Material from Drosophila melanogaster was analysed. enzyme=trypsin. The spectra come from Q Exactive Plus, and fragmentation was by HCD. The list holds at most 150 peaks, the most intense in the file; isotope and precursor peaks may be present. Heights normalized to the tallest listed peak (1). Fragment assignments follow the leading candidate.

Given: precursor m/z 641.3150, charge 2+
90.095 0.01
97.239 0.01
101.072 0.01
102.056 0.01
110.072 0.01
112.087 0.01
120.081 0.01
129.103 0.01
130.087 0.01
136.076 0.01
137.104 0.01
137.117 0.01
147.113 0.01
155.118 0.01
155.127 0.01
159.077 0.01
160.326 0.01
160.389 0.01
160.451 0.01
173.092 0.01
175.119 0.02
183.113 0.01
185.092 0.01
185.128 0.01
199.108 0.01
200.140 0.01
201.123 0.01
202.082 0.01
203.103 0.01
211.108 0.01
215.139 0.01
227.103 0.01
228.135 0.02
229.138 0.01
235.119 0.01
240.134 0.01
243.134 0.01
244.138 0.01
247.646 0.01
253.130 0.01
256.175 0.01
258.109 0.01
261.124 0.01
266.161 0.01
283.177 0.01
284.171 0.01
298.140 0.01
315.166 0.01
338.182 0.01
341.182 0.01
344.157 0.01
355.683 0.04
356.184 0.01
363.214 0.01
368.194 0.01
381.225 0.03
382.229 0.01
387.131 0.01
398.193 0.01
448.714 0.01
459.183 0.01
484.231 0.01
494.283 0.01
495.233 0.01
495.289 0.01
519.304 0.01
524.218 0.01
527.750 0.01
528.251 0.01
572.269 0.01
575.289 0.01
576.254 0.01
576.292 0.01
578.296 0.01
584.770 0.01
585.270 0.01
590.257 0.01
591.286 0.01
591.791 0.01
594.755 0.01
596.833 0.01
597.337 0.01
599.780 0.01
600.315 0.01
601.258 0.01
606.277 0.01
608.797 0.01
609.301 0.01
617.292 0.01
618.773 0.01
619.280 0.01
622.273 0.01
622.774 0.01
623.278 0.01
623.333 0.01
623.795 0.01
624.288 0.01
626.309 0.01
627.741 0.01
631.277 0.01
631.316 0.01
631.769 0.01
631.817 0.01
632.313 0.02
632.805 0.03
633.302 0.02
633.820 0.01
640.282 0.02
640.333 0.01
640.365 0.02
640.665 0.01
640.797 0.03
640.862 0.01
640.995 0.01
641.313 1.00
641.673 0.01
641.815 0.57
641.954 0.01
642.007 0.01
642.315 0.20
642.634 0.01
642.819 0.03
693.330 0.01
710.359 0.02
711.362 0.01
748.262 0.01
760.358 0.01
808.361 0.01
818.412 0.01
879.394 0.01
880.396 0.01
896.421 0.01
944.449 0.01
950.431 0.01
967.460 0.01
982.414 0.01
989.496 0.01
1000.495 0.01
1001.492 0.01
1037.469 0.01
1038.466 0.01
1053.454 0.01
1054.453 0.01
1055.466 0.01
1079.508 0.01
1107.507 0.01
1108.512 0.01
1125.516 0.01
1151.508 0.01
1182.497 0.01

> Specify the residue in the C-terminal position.
Arginine, symbol R.

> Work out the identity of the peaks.
mz,ion
641.313,parent 2+
641.815,parent 2+ isotope
642.315,parent 2+ 2nd isotope
355.683,y5 2+
642.819,parent 2+ 3rd isotope
632.805,parent-NH3 2+
632.313,parent-H2O 2+
175.119,y1
228.135,b2
710.359,y5
633.302,parent-NH3 2+ isotope
584.770,y10 2+
494.283,y3
356.184,y5 2+ isotope
527.750,y9 2+
200.140,a2
572.269,b6
711.362,y5 isotope
1037.469,y9-NH3
808.361,y6-NH3
879.394,y7-NH3
950.431,y8-NH3
315.166,b3
448.714,y7 2+
298.140,b3-NH3
338.182,y2
112.087,immonium R-NH3
368.194,b4-H2O
576.254,y10-NH3 2+
1107.507,b10
1038.466,y9-NH3 isotope
880.396,y7-NH3 isotope
944.449,b9
1108.512,b10 isotope
211.108,b2-NH3
136.076,immonium Y
1151.508,y10-NH3
344.157,NSAA internal
159.077,SA internal
693.330,y5-NH3
585.270,y10 2+ isotope
896.421,y7
102.056,immonium E
258.109,AAD internal
528.251,y9 2+ isotope
967.460,y8
202.082,NS internal
1079.508,a10
495.289,y3 isotope
229.138,b2 isotope
484.231,y8 2+

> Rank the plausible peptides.
INSAADSERYR (99%)

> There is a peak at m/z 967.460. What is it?
Peak m/z 967.460 -> y8: the last 8 residues (AADSERYR), charge 1+.

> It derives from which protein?
Replication protein A 70 kDa DNA-binding subunit (RPA1, Q24492), residues 33 to 43.

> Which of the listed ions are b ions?
b2, b3, b6, b9 and b10.